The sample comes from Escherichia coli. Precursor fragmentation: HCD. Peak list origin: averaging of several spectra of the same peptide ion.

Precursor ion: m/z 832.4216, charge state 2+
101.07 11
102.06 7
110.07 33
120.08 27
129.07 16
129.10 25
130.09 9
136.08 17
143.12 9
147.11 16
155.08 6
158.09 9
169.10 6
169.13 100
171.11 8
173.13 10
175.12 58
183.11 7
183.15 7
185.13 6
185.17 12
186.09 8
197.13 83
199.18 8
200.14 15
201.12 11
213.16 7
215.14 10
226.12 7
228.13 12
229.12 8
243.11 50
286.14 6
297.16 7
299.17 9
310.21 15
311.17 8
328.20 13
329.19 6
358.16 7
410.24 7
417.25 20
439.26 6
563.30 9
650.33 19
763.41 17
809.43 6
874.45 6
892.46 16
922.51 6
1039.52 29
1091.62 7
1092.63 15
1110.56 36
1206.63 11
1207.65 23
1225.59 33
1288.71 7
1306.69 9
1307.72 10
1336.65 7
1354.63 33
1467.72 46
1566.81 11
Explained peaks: {"y1+ +R": 175.12, "y5+": 563.30, "y6+ +S": 650.33, "y7+ +L": 763.41, "y8+ +E": 892.46, "y9+ +F": 1039.52, "y10+ +A": 1110.56, "y11+ +D": 1225.59, "y12+ +E": 1354.63, "y13+ +L": 1467.72, "b2+ +PV": 197.13, "b3+ +L": 310.21, "b4+ +E": 439.26, "y1-NH3+": 158.09, "y3-NH3+": 328.20, "y8-H2O+": 874.45, "a2+": 169.13, "internal GI-CO": 143.12, "internal GI": 171.11, "internal LS-CO": 173.13, "internal LS-H2O": 183.11, "internal VL-CO": 185.17, "internal LS": 201.12, "internal VL": 213.16, "internal LED": 358.16, "E immonium": 102.06, "F immonium": 120.08}
Peptide call: PVLEDAFELSSMGIR 0.99
Bond coverage: 10 of 14; Source protein: Aspartate--ammonia ligase (asnA, P00963); Order not fixed by the main ion series: P1-V2, S11-I14